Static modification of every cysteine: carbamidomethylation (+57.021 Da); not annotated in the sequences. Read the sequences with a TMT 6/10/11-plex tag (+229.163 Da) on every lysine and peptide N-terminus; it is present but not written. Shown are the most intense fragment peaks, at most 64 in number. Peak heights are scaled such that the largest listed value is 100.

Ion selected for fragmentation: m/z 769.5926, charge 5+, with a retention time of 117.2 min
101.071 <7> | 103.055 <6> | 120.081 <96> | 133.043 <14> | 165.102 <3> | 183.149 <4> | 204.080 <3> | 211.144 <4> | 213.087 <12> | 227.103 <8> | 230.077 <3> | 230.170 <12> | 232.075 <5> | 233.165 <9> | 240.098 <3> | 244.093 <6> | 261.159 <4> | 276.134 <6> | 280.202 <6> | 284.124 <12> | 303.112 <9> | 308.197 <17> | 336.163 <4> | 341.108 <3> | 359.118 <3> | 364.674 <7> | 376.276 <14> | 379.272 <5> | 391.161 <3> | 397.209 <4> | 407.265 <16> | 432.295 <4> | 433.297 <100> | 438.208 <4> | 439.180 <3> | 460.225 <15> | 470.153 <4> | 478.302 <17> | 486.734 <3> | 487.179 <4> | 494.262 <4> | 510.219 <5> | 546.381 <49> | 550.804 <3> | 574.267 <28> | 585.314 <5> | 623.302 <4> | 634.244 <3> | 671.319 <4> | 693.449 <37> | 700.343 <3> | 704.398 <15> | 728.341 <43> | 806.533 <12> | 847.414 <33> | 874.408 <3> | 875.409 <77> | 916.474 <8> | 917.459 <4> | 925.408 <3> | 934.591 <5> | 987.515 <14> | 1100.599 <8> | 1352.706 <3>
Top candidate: DDNPGFPPLVAPEPDALCAAFQDNEQLFLGK [strong]
Mods: only the fixed ones
Molecular formula: C168[13C]8H265N39[15N]2O53S
Precursor error: +0.9 ppm
Bonds covered: 12 of 30
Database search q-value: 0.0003
Protein match: Albumin (ALB, P49822)
Protein positions: 131-161
Precursor neutral mass: 3842.927 Da
Marked peaks: y2 = 433.297; Imm-F = 120.081; b6 = 875.409; y3 = 546.381; b5 = 728.341; y4 = 693.449; a6 = 847.414; b3 = 574.267; int. PPL = 308.197; int. PPLVA = 478.302; int. PPLV = 407.265; b2 = 460.225; Imm-C(cam) = 133.043; y1 = 376.276; int. PDA = 284.124; y5 = 806.533; int. PD = 213.087; cleaved tag = 230.170; int. CAA = 303.112; int. LF-CO = 233.165; int. PE = 227.103; Imm-Q = 101.071; int. QD = 244.093; int. FQ = 276.134; int. PEPDA = 510.219; int. CA = 232.075; y6 = 934.591; int. QDNE = 487.179; b4 = 671.319; int. VAPE = 397.209; int. LF = 261.159; int. PL = 211.144; int. PEPDAL = 623.302; int. PL-CO = 183.149; int. FQD = 391.161; int. PEPD = 439.180; a5 = 700.343; b11 = 1352.706; int. DNE = 359.118; int. CA-CO = 204.080; int. DNE-H2O = 341.108; int. DN = 230.077

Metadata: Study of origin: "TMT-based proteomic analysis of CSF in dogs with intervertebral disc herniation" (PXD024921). Species: Canis lupus familiaris. CSF proteins (35 µg) reduced, alkylated, acetone-precipitated, trypsin-digested, TMT 10-plex labelled with pooled internal standard (131); nano-LC on 50 cm PepMap C18, 120 min gradient, Q Exactive Plus positive DDA Top8. Conditions of this sample: material: cerebrospinal fluid; multiplexed groups: intervertebral disc herniation and healthy control, with pooled internal standard. Protease: trypsin. Instrument | Q Exactive Plus.